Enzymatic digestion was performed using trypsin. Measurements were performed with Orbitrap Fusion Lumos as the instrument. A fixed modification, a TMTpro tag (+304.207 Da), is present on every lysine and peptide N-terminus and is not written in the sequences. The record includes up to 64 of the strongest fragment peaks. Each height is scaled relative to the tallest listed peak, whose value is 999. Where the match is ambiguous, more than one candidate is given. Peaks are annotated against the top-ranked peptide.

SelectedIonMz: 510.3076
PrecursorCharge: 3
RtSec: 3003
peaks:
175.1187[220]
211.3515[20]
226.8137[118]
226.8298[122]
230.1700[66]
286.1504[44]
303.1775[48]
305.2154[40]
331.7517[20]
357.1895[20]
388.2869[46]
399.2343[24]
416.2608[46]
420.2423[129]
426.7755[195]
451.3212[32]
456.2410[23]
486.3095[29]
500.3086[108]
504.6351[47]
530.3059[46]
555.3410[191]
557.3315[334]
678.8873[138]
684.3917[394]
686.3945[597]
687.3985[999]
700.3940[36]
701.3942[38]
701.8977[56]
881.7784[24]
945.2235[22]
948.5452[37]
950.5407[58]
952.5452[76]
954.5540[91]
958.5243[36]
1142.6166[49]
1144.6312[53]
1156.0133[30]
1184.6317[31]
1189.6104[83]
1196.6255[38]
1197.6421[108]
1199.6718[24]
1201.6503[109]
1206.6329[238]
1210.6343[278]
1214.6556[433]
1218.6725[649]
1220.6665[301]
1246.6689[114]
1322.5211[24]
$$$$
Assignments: 175.1187 = y1; 286.1504 = y2-17; 303.1775 = y2; 305.2154 = tag ion; 399.2343 = y3-17; 416.2608 = y3; 420.2423 = b1; 426.7755 = b2(2+); 500.3086 = b3(2+); 504.6351 = prec-17(3+); 530.3059 = y4; 555.3410 = y6(2+); 557.3315 = b4(2+)
Candidates, best first:
* DKFNLQR: 0.99
PTMs: only the fixed ones
Precursor error: -0.6 ppm
Cleavages seen: 6 of 6
Observed mass: 1527.901 Da